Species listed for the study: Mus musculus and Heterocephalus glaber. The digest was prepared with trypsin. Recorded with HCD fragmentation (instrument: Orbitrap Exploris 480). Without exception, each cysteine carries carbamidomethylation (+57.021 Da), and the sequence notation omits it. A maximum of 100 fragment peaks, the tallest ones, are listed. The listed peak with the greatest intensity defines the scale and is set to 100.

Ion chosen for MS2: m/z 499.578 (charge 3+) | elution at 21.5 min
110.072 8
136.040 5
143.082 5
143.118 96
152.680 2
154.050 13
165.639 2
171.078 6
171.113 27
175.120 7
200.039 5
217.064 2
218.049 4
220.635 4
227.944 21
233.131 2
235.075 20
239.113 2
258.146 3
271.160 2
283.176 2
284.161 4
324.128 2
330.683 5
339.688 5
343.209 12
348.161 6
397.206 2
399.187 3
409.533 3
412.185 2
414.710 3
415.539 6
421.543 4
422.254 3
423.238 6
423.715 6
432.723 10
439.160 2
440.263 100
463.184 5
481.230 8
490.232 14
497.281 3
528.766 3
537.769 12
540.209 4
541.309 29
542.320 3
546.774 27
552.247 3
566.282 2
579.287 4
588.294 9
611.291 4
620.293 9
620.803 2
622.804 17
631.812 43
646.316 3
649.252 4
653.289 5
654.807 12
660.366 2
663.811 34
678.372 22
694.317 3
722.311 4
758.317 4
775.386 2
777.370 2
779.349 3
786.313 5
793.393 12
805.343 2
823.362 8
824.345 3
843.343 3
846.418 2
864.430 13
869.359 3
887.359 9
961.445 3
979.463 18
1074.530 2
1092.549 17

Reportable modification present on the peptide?
Yes, it carries oxidation on M4.

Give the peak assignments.
- 440.263: y4
- 143.118: a2
- 631.812: y12-CH4SO++
- 663.811: y12++
- 541.309: y5
- 546.774: y10++
- 171.113: b2
- 678.372: y6
- 235.075: internal SM[+15.9949]
- 979.463: y9
- 1092.549: y10
- 490.232: y9++
- 864.430: y8
- 343.209: y3
- 537.769: y10-H2O++
- 793.393: y7
- 654.807: y12-H2O++
- 432.723: y8++
- 620.293: y11++
- 588.294: y11-CH4SO++
- 110.072: imm(H)
- 481.230: y9-H2O++
- 175.120: y1
- 423.715: y8-H2O++
- 423.238: y4-NH3
- 348.161: internal SM[+15.9949]L
- 330.683: y6-H2O++
- 463.184: internal SM[+15.9949]LD
- 339.688: y6++
- 611.291: y11-H2O++
- 220.635: y4++
- 961.445: y9-H2O
- 422.254: y4-H2O
- 258.146: b3
- 846.418: y8-H2O
- 660.366: y6-H2O
- 775.386: y7-H2O
- 217.064: internal SM[+15.9949]-H2O
- 239.113: internal HT
- 439.160: internal DADH
- 1074.530: y10-H2O
- 397.206: y7++
- 271.160: y5++

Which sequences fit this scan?
AVSM[+15.9949]LDADHTPPAR
Confidence: 99%
Alternatives: none in contention

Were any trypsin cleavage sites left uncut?
It has none.

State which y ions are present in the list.
y1, y3, y4, y5, y6, y7, y8, y9, y10, y11 and y12.